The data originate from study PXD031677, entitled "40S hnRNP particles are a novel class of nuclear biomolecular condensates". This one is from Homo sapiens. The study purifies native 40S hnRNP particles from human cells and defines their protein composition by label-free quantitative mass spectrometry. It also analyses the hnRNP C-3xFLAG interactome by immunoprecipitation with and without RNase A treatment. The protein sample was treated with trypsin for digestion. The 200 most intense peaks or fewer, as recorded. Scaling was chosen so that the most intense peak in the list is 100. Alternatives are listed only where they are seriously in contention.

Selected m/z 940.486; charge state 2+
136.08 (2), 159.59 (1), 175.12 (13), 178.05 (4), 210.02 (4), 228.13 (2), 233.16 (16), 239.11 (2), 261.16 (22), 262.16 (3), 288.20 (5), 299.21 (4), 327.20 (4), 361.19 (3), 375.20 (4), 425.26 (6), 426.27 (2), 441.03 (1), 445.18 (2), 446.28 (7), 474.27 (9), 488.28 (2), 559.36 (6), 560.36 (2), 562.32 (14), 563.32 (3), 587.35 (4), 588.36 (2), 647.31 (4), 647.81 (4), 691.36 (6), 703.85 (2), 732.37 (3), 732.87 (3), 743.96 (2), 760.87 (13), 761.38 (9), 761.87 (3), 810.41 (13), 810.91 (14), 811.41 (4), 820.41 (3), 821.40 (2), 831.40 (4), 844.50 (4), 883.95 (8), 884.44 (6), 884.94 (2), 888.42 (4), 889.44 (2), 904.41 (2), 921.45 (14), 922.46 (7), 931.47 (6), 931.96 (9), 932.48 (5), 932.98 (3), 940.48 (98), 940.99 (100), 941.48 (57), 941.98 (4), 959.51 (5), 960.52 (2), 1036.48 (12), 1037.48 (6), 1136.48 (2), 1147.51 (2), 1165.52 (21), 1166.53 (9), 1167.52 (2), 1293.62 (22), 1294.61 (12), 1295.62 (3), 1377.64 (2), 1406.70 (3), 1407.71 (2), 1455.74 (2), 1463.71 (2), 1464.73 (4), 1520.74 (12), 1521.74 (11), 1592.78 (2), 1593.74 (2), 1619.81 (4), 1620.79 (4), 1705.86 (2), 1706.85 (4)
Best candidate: IFVGGIKEDTEEHHLR
Estimated confidence: uncertain, 50%
Next best: LFVGGIKEDTEEHHLR, uncertain, 50%
I/L variants: identical fragment masses.
Neutral mass: 1878.957 Da
Fragment matches (first sequence):
- y1, 175.12
- int. GGI, 228.13
- a2, 233.16
- b2, 261.16
- b2 M+1, 262.16
- y2, 288.20
- int. GIK, 299.21
- int. VGGI, 327.20
- int. FVGG, 361.19
- y3, 425.26
- y3 M+1, 426.27
- a5, 446.28
- b5, 474.27
- a6, 559.36
- a6 M+1, 560.36
- y4, 562.32
- y4 M+1, 563.32
- b6, 587.35
- b6 M+1, 588.36
- y10 2+, 647.31
- y5, 691.36
- y11 2+, 703.85
- y12 2+, 732.37
- y12 2+ M+1, 732.87
- y13 2+, 760.87
- y13 2+ M+1, 761.38
- y13 2+ M+2, 761.87
- y14 2+, 810.41
- y14 2+ M+1, 810.91
- y14 2+ M+2, 811.41
- y6, 820.41
- y6 M+1, 821.40
- b8, 844.50
- y15 2+, 883.95
- y7, 921.45
- y7 M+1, 922.46
- prec-H2O 2+, 931.47
- prec-NH3 2+, 931.96
- prec 2+, 940.48
- prec 2+ M+1, 940.99
- prec 2+ M+2, 941.48
- prec 2+ M+3, 941.98
- b9, 959.51
- b9 M+1, 960.52
- y8, 1036.48
- y8 M+1, 1037.48
- y9-H2O, 1147.51
- y9, 1165.52
- y9 M+1, 1166.53
- y10, 1293.62
- y10 M+1, 1294.61
- y10 M+2, 1295.62
- y11, 1406.70
- y11 M+1, 1407.71
- y12, 1463.71
- y12 M+1, 1464.73
- y13, 1520.74
- y13 M+1, 1521.74
- b14, 1592.78
- y14, 1619.81
- b15, 1705.86
- b15 M+1, 1706.85